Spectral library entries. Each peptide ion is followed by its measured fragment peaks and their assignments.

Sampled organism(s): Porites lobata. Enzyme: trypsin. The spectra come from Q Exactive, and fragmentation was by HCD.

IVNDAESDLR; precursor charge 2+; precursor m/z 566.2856
84.0451[6%] "immonium E-H2O"
84.0814[7%]
86.0970[100%] "immonium L/I"
97.3935[7%]
101.0714[10%]
110.0716[21%]
129.1023[14%]
130.0867[6%]
136.0756[7%]
147.1129[13%]
166.0611[13%]
175.1190[11%] "y1"
185.1648[79%] "a2"
187.1440[9%]
201.0867[6%] "internal AE"
213.1596[27%] "b2"
215.1391[7%]
230.0772[6%] "internal ND"
230.1132[5%]
235.1188[40%]
251.1498[6%]
288.2029[28%] "y2"
304.1616[15%]
318.1298[8%]
319.1610[9%]
325.1869[7%]
449.2343[7%]
450.2513[8%]
490.2617[9%] "y4"
517.2512[13%]
619.3056[10%] "y5"
690.3351[14%] "y6"
783.3513[11%]
789.4462[7%]
805.3646[11%] "y7"
896.4364[10%]
902.3837[7%] "y8-NH3"
917.5016[5%]
919.4109[53%] "y8"
1018.4718[7%] "y9"
Posterior probability: 99%

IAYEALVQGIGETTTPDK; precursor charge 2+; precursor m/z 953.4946
136.0756[44%] "immonium Y"
147.1127[11%] "y1"
157.1335[10%] "a2"
185.1284[23%] "b2"
201.0869[8%] "internal EA"
207.1127[10%] "internal AY-CO"
235.1075[19%] "internal AY"
293.1129[27%] "internal YE"
303.1698[9%]
314.1706[12%] "internal EAL"
348.1916[16%] "b3"
359.1922[100%] "y3"
364.1499[51%] "internal AYE"
385.2076[15%]
432.2124[8%]
435.1872[48%] "internal AYEA"
449.2391[11%] "a4"
460.2402[24%] "y4"
477.2343[20%] "b4"
498.2924[12%]
503.2492[14%]
520.2762[19%] "a5"
548.2714[71%] "b5"
561.2883[11%] "y5"
633.3604[9%] "a6"
647.3394[33%]
661.3552[32%] "b6"
662.3328[20%] "y6"
760.4253[15%] "b7"
791.3807[12%] "y7"
848.3985[58%] "y8"
945.5046[10%] "b9"
961.4814[17%] "y9"
1018.5042[97%] "y10"
1128.5510[13%] "y11-H2O"
1129.5381[62%] "y11-NH3"
1146.5631[54%] "y11"
1245.6322[72%] "y12"
1358.7157[33%] "y13"
1429.7532[23%] "y14"
Posterior probability: 99%

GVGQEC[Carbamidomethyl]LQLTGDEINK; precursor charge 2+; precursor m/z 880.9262
129.1024[47%] "a2"
130.0864[13%] "y1-NH3"
136.0756[27%]
138.0550[10%]
147.1128[32%] "y1"
157.0970[18%] "b2"
173.1285[13%]
175.1189[28%]
178.0532[41%]
186.0875[17%]
201.1234[18%]
210.0252[100%]
212.0210[13%]
215.1389[19%]
226.1185[17%]
242.1501[11%]
243.1335[18%]
251.0680[14%]
261.1555[22%] "y2"
277.1549[11%]
299.1707[19%]
346.2082[13%]
382.2083[14%]
398.2034[88%]
424.2227[15%]
481.2774[13%]
494.3081[15%]
666.3930[14%]
675.3334[27%] "y6"
776.3787[35%] "y7"
781.8160[23%]
822.2448[15%]
836.4979[22%]
889.4605[25%] "y8"
951.4704[19%]
1017.5200[16%] "y9"
1111.5345[12%]
1130.6005[12%] "y10"
1290.6393[13%] "y11"
1419.6930[13%]
Posterior probability: 99%

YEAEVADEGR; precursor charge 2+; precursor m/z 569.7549
84.0450[1%] "immonium E-H2O"
94.0406[1%]
94.0437[4%]
97.3937[3%]
102.0553[6%] "immonium E"
136.0757[100%] "immonium Y"
173.0917[3%] "internal EA-CO"
175.1188[4%] "y1"
201.0868[12%] "internal EA"
202.0863[9%]
232.1403[13%] "y2"
247.1078[1%]
265.1181[76%] "a2"
293.1129[55%] "b2"
300.1547[5%] "internal AEV"
312.1184[1%] "internal EAE-H2O"
330.1287[3%] "internal EAE"
343.1715[1%] "y3-H2O"
361.1827[27%] "y3"
364.1500[15%] "b3"
465.1992[1%] "a4"
476.2105[10%] "y4"
493.1917[5%] "b4"
547.2467[34%] "y5"
646.3158[31%] "y6"
757.3488[1%] "y7-H2O"
775.3580[20%] "y7"
846.3945[74%] "y8"
957.4183[3%] "y9-H2O"
975.4388[8%] "y9"
Posterior probability: 99%

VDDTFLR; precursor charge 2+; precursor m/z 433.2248
70.0658[13%]
72.0815[100%] "immonium V"
84.0451[3%]
84.0813[4%]
86.0970[41%] "immonium L/I"
97.3929[4%]
102.0554[4%]
104.0533[4%]
120.0810[9%] "immonium F"
129.1023[10%]
130.0652[3%]
130.0863[4%]
136.0757[58%]
141.1023[3%]
143.1178[5%]
147.1127[11%]
169.0972[15%]
173.1284[6%]
175.1189[11%] "y1"
185.1647[3%]
187.1076[13%] "a2"
197.1287[3%]
199.1805[3%]
201.1233[5%]
215.1027[9%] "b2"
215.1387[4%]
228.1344[3%]
235.1439[28%]
243.1335[4%]
248.1602[10%]
263.1389[4%]
270.1237[3%]
361.2437[3%]
435.2725[3%] "y3"
536.3180[8%] "y4"
585.3598[3%]
603.3705[10%]
651.3457[12%] "y5"
702.4390[5%]
766.3727[9%] "y6"
Posterior probability: 98%

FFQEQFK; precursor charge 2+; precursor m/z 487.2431
70.0658[4%]
72.0815[6%]
84.0450[5%] "immonium E-H2O"
84.0813[4%] "immonium K-NH3"
86.0970[16%]
101.0714[8%] "immonium Q"
120.0810[100%] "immonium F"
129.1023[5%] "y1-H2O"
130.0865[3%] "y1-NH3"
136.0757[6%]
147.1128[7%] "y1"
175.1190[3%]
187.1440[2%]
201.1231[2%]
215.1390[3%]
240.0977[2%] "internal QE-H2O"
242.1497[3%]
243.1335[2%]
244.1656[4%]
246.1812[2%]
258.1084[2%] "internal QE"
260.1971[2%]
267.1490[31%] "a2"
274.1192[2%]
276.1343[3%] "internal FQ"
294.1810[4%] "y2"
295.1440[3%] "b2"
368.1568[2%] "internal QEQ-H2O"
369.1402[4%]
386.1667[2%] "internal QEQ"
404.2296[2%] "y3-H2O"
405.2143[2%] "y3-NH3"
422.2397[3%] "y3"
533.2717[2%] "y4-H2O"
551.2823[5%] "y4"
661.3301[5%] "y5-H2O"
662.3138[8%] "y5-NH3"
673.3624[2%]
679.3405[9%] "y5"
826.4086[6%] "y6"
Posterior probability: 99%